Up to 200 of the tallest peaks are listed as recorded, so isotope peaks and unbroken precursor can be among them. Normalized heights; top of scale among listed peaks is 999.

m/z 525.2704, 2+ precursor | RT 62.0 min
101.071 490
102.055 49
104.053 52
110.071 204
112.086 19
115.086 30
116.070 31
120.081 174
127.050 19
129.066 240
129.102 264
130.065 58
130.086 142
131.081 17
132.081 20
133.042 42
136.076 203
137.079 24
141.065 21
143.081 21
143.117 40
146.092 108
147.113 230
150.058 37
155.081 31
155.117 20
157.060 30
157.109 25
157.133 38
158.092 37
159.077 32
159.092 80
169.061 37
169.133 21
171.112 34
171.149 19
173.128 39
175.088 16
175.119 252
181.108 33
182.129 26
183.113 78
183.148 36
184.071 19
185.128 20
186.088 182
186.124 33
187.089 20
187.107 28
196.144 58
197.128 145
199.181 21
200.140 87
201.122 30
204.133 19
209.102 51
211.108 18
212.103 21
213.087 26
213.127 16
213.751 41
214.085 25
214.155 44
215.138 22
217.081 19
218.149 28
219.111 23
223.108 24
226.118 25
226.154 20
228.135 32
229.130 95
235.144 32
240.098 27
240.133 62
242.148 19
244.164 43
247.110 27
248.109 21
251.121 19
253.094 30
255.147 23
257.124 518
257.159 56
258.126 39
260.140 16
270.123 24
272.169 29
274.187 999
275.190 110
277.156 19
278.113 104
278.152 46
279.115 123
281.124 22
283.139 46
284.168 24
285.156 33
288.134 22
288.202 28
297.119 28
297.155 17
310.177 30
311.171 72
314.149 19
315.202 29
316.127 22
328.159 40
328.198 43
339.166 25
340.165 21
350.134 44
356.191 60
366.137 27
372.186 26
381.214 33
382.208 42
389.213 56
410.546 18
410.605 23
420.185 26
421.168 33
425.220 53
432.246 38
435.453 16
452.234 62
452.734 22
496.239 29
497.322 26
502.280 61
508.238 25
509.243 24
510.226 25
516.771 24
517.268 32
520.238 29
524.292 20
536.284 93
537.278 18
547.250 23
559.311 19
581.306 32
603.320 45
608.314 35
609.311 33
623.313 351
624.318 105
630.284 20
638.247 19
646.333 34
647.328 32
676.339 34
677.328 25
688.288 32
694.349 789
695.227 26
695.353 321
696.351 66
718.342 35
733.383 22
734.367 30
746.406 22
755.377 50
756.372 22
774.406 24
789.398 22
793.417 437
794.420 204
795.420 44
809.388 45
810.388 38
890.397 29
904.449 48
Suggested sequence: AGQVASFDVR
Confidence: very high
Mods: none | Calculated mass: 1048.5302 Da | Error: -3.7 ppm | Intensity explained: 56% | Bond coverage: 8 of 9 | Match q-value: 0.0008 | Neutral mass: 1048.526 Da | Order taken from the database: A1-G2
Identified fragments: 101.071 a2, 112.086 immonium R-17, 120.081 immonium F, 129.066 b2, 131.081 internal-AS-28, 141.065 internal-AS-18, 143.117 internal-VA-28, 157.109 y1-18, 158.092 y1-17, 159.077 internal-AS, 171.112 internal-VA, 175.119 y1, 186.088 internal-GQ, 187.089 internal-GQ isotope, 200.140 internal-QV-28, 228.135 internal-QV, 229.130 a3, 240.098 b3-17, 257.124 b3, 257.159 y2-17, 258.126 b3 isotope, 274.187 y2, 275.190 y2 isotope, 285.156 internal-GQV, 328.198 a4, 339.166 b4-17, 350.134 internal-SFD, 356.191 b4, 372.186 y3-17, 389.213 y3, 421.168 internal-ASFD, 452.234 y8-18^2+, 452.734 y8-18^2+ isotope, 536.284 y4, 623.313 y5, 624.318 y5 isotope, 676.339 y6-18, 677.328 y6-17, 694.349 y6, 695.353 y6 isotope, 696.351 y6 2nd isotope, 793.417 y7, 794.420 y7 isotope, 795.420 y7 2nd isotope, 904.449 y8-17

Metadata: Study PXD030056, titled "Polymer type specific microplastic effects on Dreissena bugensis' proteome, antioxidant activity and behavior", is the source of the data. Origin (species): Dreissena rostriformis bugensis. Digestion of the proteins employed trypsin. Which instrument? Q Exactive HF-X.